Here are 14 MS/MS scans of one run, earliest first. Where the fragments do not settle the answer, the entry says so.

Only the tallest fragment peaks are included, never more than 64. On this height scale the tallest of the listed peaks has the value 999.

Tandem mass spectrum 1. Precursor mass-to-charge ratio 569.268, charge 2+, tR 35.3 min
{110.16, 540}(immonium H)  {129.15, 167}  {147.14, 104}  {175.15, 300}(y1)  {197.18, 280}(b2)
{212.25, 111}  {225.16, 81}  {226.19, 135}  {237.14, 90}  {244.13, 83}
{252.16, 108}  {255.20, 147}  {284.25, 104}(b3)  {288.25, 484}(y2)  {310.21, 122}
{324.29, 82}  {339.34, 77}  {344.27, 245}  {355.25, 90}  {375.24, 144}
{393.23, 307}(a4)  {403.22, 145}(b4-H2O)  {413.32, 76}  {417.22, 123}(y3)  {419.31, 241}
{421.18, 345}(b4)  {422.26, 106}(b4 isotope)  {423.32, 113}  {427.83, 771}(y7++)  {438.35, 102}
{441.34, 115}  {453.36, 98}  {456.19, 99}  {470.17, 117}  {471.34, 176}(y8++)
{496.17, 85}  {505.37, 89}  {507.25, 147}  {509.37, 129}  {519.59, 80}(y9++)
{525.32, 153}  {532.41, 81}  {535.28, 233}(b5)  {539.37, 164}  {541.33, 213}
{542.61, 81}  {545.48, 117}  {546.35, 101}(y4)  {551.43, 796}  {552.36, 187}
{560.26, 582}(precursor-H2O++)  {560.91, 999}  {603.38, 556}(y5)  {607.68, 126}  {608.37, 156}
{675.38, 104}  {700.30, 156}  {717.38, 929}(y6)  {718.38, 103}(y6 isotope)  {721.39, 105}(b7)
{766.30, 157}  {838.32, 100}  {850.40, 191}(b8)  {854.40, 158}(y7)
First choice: VN(-nh3)SHNGEELR
Est. probability: 75%
Other possibilities: none in contention
Neutral mass: 1136.521 Da

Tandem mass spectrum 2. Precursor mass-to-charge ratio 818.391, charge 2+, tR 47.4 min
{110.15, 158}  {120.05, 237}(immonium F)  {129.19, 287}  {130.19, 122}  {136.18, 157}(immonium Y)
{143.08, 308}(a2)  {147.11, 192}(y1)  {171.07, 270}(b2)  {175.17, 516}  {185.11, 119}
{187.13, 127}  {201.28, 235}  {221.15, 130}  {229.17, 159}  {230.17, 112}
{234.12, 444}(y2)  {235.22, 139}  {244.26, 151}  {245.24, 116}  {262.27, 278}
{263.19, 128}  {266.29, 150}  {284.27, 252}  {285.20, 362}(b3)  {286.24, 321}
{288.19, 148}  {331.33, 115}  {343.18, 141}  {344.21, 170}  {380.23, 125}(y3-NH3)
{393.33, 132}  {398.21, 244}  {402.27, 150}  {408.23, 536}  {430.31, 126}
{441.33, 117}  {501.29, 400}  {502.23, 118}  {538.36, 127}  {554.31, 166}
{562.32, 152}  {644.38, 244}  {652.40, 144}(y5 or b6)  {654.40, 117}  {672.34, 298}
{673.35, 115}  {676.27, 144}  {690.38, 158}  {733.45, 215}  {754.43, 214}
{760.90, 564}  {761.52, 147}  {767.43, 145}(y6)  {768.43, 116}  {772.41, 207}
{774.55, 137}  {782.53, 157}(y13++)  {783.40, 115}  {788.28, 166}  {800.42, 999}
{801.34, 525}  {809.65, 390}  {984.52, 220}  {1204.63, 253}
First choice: AVNFGYTDDRVYSK as its M+1 isotope
Est. probability: 75%
Other possibilities: AVN(deam)FGYTDDRVYSK (confidence 10%); DLGFSDADRQENIR (confidence 10%)
Neutral mass: 1634.767 Da (M+1 peak)

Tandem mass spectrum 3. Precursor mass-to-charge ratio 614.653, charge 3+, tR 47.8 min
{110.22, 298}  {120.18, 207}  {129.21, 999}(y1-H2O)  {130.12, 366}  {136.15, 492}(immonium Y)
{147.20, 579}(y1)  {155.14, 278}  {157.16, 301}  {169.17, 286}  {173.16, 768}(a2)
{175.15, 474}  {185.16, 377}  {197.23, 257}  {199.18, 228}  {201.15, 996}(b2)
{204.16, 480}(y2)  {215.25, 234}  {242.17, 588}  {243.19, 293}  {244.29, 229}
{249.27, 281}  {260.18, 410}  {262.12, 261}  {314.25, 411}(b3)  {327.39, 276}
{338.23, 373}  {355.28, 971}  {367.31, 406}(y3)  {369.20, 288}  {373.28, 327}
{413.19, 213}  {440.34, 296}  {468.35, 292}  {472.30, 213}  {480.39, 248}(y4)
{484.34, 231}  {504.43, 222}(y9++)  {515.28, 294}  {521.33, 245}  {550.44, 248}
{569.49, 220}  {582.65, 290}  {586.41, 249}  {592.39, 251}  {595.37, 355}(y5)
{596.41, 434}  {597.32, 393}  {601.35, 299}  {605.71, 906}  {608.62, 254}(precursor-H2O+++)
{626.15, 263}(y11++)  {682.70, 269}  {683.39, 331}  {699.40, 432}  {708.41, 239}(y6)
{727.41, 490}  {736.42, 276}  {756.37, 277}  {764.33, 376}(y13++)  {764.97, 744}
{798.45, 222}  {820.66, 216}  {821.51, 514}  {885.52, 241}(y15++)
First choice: AEIYNKDGNKLDLYGK as its M+1 isotope
Est. probability: 95%
Other possibilities: none in contention
Monoisotopic mass: 1839.9367 Da
Neutral mass: 1840.937 Da (M+1 peak)

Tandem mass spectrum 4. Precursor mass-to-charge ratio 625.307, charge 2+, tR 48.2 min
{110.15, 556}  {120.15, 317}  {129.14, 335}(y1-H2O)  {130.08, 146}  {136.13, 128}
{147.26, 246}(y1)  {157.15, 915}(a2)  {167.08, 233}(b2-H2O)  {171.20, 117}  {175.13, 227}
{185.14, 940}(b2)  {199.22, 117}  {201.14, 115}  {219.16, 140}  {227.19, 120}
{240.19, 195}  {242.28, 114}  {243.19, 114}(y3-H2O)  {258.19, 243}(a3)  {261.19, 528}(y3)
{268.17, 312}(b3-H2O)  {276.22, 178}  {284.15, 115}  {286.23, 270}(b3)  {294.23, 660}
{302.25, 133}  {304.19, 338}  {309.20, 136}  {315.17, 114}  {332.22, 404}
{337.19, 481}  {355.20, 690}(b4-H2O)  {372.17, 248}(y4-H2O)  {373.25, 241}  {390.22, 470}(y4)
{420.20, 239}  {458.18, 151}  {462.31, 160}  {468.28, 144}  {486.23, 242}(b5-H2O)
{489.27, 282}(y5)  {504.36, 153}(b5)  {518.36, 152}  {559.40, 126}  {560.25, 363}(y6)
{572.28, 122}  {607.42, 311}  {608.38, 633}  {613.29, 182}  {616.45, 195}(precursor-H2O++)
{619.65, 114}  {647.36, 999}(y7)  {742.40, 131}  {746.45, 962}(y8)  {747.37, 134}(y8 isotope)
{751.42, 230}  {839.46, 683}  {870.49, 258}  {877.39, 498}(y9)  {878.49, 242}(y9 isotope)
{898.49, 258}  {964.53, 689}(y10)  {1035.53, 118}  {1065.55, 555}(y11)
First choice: (ac)-AATSMVSAVEGGK
Est. probability: 85%
Other possibilities: none in contention
Monoisotopic mass: 1248.6020 Da
Neutral mass: 1248.599 Da

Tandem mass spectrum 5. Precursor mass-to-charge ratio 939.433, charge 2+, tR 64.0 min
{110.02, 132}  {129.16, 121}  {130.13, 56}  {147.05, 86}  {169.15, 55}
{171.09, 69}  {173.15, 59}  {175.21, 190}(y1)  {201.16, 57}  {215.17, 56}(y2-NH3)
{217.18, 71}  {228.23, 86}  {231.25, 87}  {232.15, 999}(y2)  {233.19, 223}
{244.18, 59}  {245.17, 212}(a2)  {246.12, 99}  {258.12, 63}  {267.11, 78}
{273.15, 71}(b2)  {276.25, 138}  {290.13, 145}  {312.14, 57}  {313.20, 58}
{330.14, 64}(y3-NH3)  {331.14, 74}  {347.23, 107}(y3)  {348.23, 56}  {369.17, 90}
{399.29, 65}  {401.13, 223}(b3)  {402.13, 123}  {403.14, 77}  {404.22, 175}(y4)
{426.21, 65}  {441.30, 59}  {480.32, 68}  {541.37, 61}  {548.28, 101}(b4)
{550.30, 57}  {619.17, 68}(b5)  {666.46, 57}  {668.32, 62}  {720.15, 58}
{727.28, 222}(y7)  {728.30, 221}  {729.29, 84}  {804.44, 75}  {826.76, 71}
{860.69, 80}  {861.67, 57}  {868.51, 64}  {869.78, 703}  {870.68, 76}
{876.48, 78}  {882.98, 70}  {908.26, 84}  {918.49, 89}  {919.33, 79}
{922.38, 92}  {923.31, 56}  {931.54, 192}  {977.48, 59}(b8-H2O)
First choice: (+26)-DMQFATFQRPPEGDGR
Est. probability: 85%
Other possibilities: none in contention
Monoisotopic mass: 1876.8526 Da
Neutral mass: 1876.851 Da

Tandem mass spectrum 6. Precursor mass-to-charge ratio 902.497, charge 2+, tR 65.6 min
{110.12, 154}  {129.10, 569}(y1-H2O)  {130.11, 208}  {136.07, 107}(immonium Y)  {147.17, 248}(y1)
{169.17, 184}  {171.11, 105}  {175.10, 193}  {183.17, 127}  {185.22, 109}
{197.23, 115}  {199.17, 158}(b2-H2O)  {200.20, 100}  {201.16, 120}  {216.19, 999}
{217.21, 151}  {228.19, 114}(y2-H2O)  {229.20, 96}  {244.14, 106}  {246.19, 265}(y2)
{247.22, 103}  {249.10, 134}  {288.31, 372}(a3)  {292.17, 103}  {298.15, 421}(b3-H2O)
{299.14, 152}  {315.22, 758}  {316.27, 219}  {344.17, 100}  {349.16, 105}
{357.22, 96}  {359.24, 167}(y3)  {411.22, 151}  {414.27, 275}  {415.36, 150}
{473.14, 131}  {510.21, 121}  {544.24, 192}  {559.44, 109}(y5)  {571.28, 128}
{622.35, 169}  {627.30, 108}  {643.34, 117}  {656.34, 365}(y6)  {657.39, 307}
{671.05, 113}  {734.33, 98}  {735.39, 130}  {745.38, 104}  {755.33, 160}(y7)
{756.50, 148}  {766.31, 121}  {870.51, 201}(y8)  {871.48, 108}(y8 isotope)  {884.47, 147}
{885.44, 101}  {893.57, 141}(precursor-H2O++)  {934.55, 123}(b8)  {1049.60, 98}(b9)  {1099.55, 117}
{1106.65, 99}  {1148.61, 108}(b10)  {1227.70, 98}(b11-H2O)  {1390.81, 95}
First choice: SQ(deam)VVYKDIDVPAEIVK
Est. probability: 65%
Other possibilities: SQVVYKDIDVPAEIVK as its M+1 isotope (confidence 25%)
Either deamidation, or the instrument picked a heavier isotope.
Neutral mass: 1802.979 Da

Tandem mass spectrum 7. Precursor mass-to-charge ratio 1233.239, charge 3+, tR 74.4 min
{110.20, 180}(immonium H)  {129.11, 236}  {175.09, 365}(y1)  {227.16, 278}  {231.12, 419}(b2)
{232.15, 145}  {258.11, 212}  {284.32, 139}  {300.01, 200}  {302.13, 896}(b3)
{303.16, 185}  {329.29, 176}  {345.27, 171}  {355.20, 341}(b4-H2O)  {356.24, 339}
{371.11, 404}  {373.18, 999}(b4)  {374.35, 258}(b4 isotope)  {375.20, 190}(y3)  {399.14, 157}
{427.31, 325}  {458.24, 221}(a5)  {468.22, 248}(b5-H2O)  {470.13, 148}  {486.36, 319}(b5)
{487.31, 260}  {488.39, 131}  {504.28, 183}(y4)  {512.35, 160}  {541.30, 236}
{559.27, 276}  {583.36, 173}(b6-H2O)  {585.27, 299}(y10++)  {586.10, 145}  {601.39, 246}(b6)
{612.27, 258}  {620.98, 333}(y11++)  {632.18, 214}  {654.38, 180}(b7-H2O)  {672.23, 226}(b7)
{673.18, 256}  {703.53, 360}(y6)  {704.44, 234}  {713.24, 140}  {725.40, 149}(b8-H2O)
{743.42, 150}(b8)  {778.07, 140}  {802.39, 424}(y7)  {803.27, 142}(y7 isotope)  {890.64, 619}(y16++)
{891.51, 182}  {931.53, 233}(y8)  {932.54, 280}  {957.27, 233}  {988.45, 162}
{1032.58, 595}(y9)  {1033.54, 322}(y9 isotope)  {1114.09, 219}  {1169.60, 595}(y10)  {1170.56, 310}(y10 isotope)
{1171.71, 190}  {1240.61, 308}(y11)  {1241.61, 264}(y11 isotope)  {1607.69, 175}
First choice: TEAAIDAADEKIEN(deam)GEEMPEEAIAHTEVAQESIR
Est. probability: 65%
Other possibilities: TEAAIDAADEKIENGEEMPEEAIAHTEVAQESIR as its M+1 isotope (confidence 10%)
Neutral mass: 3696.695 Da

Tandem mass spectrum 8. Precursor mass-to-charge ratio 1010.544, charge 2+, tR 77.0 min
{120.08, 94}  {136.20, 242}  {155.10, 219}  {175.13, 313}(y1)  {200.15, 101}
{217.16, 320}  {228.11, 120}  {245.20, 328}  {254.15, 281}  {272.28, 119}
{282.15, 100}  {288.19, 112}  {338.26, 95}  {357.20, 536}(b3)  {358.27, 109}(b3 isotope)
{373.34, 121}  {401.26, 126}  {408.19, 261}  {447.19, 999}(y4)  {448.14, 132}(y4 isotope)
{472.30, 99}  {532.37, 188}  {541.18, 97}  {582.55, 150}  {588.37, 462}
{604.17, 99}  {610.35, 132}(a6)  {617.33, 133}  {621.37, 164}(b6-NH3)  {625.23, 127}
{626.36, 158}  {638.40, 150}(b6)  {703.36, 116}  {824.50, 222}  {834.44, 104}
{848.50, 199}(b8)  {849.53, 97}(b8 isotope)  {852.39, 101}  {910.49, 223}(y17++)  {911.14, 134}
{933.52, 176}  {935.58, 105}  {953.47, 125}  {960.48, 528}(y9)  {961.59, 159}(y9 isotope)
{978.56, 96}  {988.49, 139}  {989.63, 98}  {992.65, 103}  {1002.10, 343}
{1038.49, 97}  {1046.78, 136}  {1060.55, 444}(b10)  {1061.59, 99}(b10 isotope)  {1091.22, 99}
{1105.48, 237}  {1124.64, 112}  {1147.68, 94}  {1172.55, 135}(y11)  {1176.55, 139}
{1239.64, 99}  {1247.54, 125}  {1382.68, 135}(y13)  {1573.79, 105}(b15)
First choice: AERPALPIPDLLTADASNR
Est. probability: 90%
Other possibilities: none in contention
Monoisotopic mass: 2019.0749 Da
Neutral mass: 2019.073 Da

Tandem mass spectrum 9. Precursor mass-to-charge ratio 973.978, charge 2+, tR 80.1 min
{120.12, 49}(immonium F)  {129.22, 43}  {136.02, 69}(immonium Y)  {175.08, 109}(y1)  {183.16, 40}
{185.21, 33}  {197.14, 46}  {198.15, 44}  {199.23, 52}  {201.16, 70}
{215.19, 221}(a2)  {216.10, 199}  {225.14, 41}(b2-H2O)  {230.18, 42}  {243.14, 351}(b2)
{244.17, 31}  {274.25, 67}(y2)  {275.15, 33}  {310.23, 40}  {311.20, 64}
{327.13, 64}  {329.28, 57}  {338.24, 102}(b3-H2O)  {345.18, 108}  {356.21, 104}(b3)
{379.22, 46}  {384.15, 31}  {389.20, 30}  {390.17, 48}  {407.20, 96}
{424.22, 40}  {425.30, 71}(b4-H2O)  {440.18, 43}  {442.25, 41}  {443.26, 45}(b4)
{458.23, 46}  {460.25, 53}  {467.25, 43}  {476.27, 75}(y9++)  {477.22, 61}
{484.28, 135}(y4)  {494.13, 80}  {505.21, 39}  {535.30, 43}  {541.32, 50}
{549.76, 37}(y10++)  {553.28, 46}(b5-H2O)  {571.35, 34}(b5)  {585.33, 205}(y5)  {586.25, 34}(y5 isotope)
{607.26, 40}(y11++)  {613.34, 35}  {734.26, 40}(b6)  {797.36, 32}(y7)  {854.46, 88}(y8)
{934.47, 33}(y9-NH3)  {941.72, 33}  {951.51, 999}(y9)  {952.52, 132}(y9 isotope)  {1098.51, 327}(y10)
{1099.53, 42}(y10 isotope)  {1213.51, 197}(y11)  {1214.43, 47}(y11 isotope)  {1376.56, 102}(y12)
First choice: ELLSQYDFPGD(-h2o)DTPIVR
Est. probability: 45%
Other possibilities: ELLSQYDFPGDD(-h2o)TPIVR (confidence 45%)
These differ only in where the modification sits.
Neutral mass: 1945.941 Da

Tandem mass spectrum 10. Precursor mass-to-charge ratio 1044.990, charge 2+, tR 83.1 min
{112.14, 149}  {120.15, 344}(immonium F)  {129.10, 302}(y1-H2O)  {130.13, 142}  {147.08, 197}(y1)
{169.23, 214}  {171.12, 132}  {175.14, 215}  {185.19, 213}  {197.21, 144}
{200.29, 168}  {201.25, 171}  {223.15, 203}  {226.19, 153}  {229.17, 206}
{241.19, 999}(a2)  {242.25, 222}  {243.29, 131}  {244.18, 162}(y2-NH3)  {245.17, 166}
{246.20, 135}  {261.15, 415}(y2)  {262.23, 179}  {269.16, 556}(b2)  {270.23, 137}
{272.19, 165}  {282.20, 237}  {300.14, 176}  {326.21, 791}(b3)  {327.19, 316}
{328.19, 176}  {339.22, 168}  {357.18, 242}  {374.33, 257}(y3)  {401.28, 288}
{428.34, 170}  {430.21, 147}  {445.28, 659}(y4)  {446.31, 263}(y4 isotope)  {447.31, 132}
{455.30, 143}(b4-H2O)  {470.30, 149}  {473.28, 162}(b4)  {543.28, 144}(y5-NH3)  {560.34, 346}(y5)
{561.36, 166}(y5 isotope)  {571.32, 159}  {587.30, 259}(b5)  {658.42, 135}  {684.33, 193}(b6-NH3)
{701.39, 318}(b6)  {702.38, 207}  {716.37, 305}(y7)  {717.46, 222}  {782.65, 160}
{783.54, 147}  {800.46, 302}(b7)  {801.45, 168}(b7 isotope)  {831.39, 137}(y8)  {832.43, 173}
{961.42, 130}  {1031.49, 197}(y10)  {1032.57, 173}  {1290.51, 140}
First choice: (+26)-ELGFNNVEEAEDGVDALNK
Est. probability: 90%
Other possibilities: none in contention
Monoisotopic mass: 2087.9647 Da
Neutral mass: 2087.965 Da

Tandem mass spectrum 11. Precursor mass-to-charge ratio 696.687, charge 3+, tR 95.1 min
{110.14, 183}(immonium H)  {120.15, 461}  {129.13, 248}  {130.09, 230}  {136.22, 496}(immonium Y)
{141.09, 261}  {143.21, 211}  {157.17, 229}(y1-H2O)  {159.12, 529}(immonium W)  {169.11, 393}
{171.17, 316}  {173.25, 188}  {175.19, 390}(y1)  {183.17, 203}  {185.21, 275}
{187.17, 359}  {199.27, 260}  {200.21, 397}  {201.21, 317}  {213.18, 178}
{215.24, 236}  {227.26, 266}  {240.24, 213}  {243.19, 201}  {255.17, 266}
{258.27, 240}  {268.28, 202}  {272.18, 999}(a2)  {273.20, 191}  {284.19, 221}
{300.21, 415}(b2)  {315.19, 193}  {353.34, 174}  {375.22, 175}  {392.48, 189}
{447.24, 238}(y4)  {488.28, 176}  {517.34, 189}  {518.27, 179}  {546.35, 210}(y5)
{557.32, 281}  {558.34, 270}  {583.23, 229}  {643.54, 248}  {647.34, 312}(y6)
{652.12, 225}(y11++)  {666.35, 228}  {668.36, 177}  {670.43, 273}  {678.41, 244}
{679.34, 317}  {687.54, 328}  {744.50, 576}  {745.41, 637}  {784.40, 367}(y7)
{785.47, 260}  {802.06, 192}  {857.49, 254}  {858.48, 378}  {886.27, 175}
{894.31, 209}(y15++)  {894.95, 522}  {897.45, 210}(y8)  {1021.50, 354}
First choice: WIGELWQNYLHTVSANR as its M+1 isotope
Est. probability: 90%
Other possibilities: WIGELWQN(deam)YLHTVSANR (confidence 5%)
Either deamidation, or the instrument picked a heavier isotope.
Monoisotopic mass: 2086.0385 Da
Neutral mass: 2087.039 Da (M+1 peak)

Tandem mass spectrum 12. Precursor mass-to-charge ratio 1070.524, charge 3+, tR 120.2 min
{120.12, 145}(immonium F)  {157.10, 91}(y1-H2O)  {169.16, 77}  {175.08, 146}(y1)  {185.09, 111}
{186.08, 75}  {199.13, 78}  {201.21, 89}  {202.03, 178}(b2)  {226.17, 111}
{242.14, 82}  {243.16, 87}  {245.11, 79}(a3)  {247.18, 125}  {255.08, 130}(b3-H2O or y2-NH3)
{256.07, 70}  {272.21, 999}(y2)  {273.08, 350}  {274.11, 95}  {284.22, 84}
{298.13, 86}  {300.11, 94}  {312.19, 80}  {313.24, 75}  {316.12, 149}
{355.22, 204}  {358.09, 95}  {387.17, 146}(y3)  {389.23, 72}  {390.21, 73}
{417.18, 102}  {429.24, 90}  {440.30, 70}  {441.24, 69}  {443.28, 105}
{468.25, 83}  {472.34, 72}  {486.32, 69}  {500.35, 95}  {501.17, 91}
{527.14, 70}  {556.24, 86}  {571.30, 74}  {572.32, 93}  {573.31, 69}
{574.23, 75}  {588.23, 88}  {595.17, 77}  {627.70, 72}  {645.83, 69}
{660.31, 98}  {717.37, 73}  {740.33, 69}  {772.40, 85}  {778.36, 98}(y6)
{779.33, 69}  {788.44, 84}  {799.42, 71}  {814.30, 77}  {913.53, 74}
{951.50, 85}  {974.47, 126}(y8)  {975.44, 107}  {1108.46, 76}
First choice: NSALDLTYNMLAVNNDLSHFPVPFFDPR as its M+2 isotope
Est. probability: 70%
Other possibilities: NSALDLTYNMLAVNN(deam)DLSHFPVPFFDPR as its M+1 isotope (confidence 10%); NSALDLTYNMLAVN(deam)NDLSHFPVPFFDPR as its M+1 isotope (confidence 5%)
Either deamidation, or the instrument picked a heavier isotope.
Neutral mass: 3208.550 Da (M+2 peak)

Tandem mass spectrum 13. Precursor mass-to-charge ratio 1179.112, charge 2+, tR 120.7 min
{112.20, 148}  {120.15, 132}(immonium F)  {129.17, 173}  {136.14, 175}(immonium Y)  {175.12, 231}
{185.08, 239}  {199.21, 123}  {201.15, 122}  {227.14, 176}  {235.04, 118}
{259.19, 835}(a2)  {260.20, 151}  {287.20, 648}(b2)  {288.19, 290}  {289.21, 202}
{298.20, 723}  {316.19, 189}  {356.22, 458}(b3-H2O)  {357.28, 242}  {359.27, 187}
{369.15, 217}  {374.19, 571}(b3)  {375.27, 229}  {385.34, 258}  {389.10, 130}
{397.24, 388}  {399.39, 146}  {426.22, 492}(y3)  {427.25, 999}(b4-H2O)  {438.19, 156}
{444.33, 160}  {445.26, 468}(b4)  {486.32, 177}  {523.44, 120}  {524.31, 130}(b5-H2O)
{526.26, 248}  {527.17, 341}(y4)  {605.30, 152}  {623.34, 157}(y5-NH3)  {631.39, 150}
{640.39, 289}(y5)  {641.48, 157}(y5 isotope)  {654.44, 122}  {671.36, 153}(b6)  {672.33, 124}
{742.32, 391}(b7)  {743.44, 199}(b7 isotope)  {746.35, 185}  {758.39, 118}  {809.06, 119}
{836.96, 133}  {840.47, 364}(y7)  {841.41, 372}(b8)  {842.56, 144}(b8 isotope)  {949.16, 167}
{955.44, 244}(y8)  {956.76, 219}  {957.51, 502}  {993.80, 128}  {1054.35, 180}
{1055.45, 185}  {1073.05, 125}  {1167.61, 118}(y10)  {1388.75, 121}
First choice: (+26)-FLSAPEAVEYGLVDSILTHRN
Est. probability: 90%
Other possibilities: none in contention
Monoisotopic mass: 2356.2063 Da
Neutral mass: 2356.209 Da

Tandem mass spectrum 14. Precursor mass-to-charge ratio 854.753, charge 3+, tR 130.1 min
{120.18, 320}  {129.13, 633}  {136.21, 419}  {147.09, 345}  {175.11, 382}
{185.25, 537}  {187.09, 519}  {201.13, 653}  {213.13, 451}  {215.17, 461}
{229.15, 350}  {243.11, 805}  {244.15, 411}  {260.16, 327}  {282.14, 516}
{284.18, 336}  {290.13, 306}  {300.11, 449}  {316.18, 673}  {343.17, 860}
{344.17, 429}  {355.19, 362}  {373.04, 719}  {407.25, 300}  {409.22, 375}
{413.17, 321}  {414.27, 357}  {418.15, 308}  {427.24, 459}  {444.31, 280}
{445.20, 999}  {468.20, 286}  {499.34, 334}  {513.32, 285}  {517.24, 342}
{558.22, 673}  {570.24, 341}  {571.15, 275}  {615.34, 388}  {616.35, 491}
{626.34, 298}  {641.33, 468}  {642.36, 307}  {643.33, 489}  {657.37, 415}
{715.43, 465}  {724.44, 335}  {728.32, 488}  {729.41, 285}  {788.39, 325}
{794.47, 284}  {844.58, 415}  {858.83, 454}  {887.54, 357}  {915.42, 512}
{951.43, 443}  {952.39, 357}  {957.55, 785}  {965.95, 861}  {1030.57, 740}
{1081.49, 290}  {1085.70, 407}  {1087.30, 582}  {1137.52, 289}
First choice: unknown
Neutral mass: 2561.237 Da

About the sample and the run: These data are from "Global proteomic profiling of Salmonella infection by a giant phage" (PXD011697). Material from Salmonella phage SPN3US was analysed. Cells pelleted, boiled in SDS buffer, separated on 12% SDS-PAGE, each lane cut into six slices, reduced (TCEP), alkylated (iodoacetamide), trypsin digested in gel; HPLC-ESI-MS/MS on Orbitrap Fusion Lumos. Sample conditions: material: cells; medium: M9CA medium with glucose. The peptides result from digestion with trypsin. Spectra from Orbitrap Fusion Lumos. Fragment masses are of low resolution, good to about 0.5 m/z.